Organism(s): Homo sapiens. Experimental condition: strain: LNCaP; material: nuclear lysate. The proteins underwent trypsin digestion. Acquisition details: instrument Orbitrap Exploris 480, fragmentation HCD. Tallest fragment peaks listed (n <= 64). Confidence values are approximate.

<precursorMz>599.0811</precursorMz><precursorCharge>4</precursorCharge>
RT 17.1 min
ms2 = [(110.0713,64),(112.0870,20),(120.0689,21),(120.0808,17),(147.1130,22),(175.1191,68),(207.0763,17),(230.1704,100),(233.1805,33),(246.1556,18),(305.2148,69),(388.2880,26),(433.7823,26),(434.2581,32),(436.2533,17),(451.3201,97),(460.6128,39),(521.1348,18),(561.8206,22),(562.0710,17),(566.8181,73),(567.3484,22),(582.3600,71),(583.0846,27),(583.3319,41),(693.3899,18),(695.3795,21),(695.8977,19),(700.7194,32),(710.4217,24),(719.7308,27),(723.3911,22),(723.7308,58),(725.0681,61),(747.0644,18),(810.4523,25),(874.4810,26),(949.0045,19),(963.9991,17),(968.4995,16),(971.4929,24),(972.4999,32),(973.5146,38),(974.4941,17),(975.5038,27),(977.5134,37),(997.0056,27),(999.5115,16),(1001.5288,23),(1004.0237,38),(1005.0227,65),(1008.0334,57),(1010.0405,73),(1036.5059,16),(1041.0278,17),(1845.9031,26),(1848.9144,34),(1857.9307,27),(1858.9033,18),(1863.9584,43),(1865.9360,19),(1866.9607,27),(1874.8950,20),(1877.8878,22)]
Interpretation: [TMTpro]-EK[TMTpro]QREQM[Oxidation]EQMK[TMTpro] (0.99)
Modifications: a TMTpro tag on the N-terminus, a TMTpro tag on K2, oxidation on M7 and a TMTpro tag on K11
Molecular formula: C82[13C]21H176N22[15N]6O31S2
Theoretical neutral mass: 2392.3024 Da
Precursor error: -3.0 ppm
Intensity explained: 23%
Bond coverage: 5 of 10
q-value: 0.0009
Protein's organism: Homo sapiens
Assigned peaks: 451.3201 [y1] | 582.3600 [y2] | 710.4217 [y3] | 434.2581 [b1] | 433.7823 [b2++] | 693.3899 [y3-NH3] | 968.4995 [y5-H2O] | 567.3484 [b4-NH3++] | 695.8977 [b6-NH3++] | 583.0846 [p-CH4SO++++] | 112.0870 [imm. R-NH3] | 305.2148 [cleaved tag] | 583.3319 [p-CH4SO++++ M+1]